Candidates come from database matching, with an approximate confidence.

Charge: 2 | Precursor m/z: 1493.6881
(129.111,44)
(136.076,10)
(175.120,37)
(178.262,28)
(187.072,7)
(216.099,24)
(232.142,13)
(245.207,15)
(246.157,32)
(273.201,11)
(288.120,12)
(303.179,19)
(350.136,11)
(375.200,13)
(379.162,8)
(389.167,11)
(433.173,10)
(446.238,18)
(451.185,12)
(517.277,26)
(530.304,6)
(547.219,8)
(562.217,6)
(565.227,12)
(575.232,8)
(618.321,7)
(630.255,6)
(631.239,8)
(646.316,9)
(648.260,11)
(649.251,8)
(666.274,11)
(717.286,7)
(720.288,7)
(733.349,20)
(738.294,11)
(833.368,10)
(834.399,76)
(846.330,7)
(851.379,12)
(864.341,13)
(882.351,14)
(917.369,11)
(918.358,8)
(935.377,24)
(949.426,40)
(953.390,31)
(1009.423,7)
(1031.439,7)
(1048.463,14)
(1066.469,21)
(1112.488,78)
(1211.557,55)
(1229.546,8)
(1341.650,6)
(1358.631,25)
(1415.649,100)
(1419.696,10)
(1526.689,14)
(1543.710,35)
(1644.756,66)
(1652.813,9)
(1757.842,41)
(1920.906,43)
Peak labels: 175.120 y(1) +R, 246.157 y(2) +A, 375.200 y(3) +E, 446.238 y(4) +A, 517.277 y(5) +A, 646.316 y(6) +E, 733.349 y(7) +S, 834.399 y(8) +T, 949.426 y(9) +D, 1112.488 y(10) +Y, 1211.557 y(11) +V, 1358.631 y(12) +F, 1415.649 y(13) +G, 1543.710 y(14) +Q, 1644.756 y(15) +T, 1757.842 y(16) +L, 1920.906 y(17) +Y, 216.099 b(2) +SQ, 379.162 b(3) +Y, 565.227 b(5) +GE, 666.274 b(6) +T, 882.351 b(8) +SE, 953.390 b(9) +A, 1066.469 b(10) +I, 1229.546 b(11) +Y, 1526.689 y(14)-NH3, 547.219 b(5)-H2O, 648.260 b(6)-H2O, 649.251 b(6)-NH3, 864.341 b(8)-H2O, 935.377 b(9)-H2O, 1048.463 b(10)-H2O, 187.072 int. GE, 288.120 int. GET, 350.136 int. YGE, 389.167 int. TSEA, 451.185 int. YGET, 136.076 imm Y
Call: SQYGETSEAIYLTQGFVYDTSEAAEAR
Probability: 0.99
Elemental formula: C130H192N32O49
Bond coverage: 23 of 26
Protein match: O-succinylhomoserine sulfhydrylase (metZ, Q2KCU5)
Protein positions: 19-45
Taxon: Rhizobium etli

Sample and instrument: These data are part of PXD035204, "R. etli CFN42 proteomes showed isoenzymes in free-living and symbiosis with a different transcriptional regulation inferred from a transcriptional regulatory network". Source species: Rhizobium etli CFN 42. Recorded for this sample: strain: CFN42; material: bacteroids from root nodules; setting: symbiosis with Phaseolus vulgaris; time: 18 days post-inoculation. The digesting enzyme was trypsin. The measurements used LTQ as the mass spectrometer and HCD for fragmentation.